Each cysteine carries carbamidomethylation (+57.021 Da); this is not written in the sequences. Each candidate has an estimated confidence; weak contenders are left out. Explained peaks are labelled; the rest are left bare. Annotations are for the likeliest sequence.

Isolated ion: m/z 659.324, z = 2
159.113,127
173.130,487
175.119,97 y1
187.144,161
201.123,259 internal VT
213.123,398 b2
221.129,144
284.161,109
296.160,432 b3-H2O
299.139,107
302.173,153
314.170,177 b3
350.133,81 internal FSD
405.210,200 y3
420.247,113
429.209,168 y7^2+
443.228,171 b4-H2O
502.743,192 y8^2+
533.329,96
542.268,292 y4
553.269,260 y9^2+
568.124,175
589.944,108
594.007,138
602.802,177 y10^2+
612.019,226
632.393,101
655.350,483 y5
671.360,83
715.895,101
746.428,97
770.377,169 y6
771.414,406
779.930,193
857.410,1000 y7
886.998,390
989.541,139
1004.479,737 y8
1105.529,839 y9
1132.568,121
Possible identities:
1. [Acetyl]-AVTFSDLHTER	firm, 99%
Molecular formula: C57H88N16O20
Theoretical neutral mass: 1316.6361 Da
Share of listed intensity explained: 62%
Cleavages seen: 9 of 10
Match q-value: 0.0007
Stretches of unproven order: T9-E10

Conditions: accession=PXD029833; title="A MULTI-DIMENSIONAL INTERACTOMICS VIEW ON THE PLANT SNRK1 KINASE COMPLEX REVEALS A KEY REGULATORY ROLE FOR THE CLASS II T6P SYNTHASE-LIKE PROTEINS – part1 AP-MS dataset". The sample was prepared from Arabidopsis thaliana. Digested with trypsin.